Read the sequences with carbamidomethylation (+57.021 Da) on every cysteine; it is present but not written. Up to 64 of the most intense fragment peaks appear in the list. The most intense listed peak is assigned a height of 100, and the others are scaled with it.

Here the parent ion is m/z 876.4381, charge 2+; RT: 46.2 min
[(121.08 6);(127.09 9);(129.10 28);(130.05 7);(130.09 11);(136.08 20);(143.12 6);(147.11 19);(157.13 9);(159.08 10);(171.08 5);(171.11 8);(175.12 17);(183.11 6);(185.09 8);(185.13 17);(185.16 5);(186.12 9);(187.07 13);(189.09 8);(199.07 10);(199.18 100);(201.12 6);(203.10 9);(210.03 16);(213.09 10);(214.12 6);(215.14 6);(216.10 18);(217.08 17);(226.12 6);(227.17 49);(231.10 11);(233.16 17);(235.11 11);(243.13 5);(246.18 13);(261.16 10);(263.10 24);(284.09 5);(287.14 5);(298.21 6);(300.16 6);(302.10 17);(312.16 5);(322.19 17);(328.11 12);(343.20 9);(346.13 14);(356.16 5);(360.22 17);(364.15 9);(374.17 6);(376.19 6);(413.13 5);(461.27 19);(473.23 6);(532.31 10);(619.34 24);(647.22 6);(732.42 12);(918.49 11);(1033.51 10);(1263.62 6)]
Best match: ILFDTEDGEISATNVK
Probability: 99%
Other contenders: none found
Calculated mass: 1750.8625 Da | Precursor error: -0.5 ppm | Share of listed intensity explained: 48% | Cleavages seen: 10 of 15 | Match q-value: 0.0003 | Precursor neutral mass: 1750.862 Da | Stretches of unproven order: F3-E6, G8-E9
Identified fragments:
m/z 129.10: y1-H2O
m/z 130.09: y1-NH3
m/z 147.11: y1
m/z 199.18: a2
m/z 227.17: b2
m/z 246.18: y2
m/z 284.09: int. EDG-H2O
m/z 287.14: int. ATN
m/z 300.16: int. GEI
m/z 302.10: int. EDG
m/z 343.20: y3-NH3
m/z 360.22: y3
m/z 364.15: int. FDT
m/z 374.17: int. SATN
m/z 376.19: int. LFD
m/z 461.27: y4
m/z 532.31: y5
m/z 619.34: y6
m/z 732.42: y7
m/z 918.49: y9
m/z 1033.51: y10

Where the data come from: The protein sample was treated with trypsin for digestion. Fragmentation technique: HCD.